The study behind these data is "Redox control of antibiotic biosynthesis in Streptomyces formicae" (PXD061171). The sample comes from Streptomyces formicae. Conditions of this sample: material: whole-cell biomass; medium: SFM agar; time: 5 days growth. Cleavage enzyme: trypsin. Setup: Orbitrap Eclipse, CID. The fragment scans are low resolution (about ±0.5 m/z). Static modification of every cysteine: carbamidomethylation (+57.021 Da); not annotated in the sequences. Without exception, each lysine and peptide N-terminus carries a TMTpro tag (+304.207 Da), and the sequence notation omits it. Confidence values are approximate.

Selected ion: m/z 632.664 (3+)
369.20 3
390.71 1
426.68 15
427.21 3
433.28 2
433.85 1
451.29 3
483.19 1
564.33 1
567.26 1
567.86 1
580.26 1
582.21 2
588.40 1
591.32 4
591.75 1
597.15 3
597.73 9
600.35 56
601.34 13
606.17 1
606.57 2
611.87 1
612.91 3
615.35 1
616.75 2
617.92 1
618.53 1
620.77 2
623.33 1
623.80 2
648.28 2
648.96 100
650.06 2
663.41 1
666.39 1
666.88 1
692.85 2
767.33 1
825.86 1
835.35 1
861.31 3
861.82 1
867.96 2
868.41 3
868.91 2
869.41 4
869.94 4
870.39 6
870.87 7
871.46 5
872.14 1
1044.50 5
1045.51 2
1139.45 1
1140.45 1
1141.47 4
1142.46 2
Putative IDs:
1. RFEDLSEDPGTVAR, confident
Elemental formula: C75[13C]7H131N21[15N]2O28
Share of listed intensity explained: 65%
Backbone bonds with an ion: 4 of 13
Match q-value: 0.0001
Taxon: Streptomyces formicae
Neutral mass: 1894.970 Da
Residues the ladder does not order: R1-E3, L5-D8, P9-A13
Peak assignments: 648.96 is b8++, 600.35 is y6, 426.68 is b4++, 601.34 is y6 13C, 1044.50 is y10, 1141.47 is y11-H2O, 369.20 is b3++, 861.31 is b13++, 1142.46 is y11-H2O 13C, 1045.51 is y10 13C